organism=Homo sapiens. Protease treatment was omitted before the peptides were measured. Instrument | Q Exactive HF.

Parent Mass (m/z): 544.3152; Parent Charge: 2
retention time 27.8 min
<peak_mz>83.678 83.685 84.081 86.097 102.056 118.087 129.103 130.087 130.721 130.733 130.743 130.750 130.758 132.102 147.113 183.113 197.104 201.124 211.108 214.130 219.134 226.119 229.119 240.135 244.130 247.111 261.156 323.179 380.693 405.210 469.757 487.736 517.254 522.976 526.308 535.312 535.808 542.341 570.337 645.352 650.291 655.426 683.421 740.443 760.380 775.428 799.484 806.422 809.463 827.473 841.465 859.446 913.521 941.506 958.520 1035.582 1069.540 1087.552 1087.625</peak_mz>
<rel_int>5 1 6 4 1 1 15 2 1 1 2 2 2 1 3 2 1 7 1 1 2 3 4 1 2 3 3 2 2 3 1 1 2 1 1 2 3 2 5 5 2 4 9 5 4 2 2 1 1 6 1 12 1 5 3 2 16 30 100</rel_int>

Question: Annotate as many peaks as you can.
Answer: immonium K-NH3 at 84.081, immonium L/I at 86.097, y1-H2O at 129.103, y1-NH3 at 130.087, y1 at 147.113, b2-NH3 at 197.104, b2 at 214.130, y2-NH3 at 244.130, y2 at 261.156, y4 at 405.210, parent-H2O(2+) at 535.312, parent-NH3(2+) at 535.808, a6 at 542.341, b6 at 570.337, a7 at 655.426, b7 at 683.421, b8 at 740.443, y8 at 775.428, a9 at 799.484, b9-H2O at 809.463, b9 at 827.473, parent at 1087.625

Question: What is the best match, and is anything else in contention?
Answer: GRVGTVIGSNK (prob. 0.99)

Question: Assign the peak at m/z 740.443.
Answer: For m/z 740.443, the assignment is b8: the first 8 residues (GRVGTVIG), charge 1+.

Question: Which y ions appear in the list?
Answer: y1, y2, y4 and y8.

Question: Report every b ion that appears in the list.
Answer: b2, b6, b7, b8 and b9.

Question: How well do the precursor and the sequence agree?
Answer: That is an error of +1.2 ppm, since the calculated m/z is 544.3146.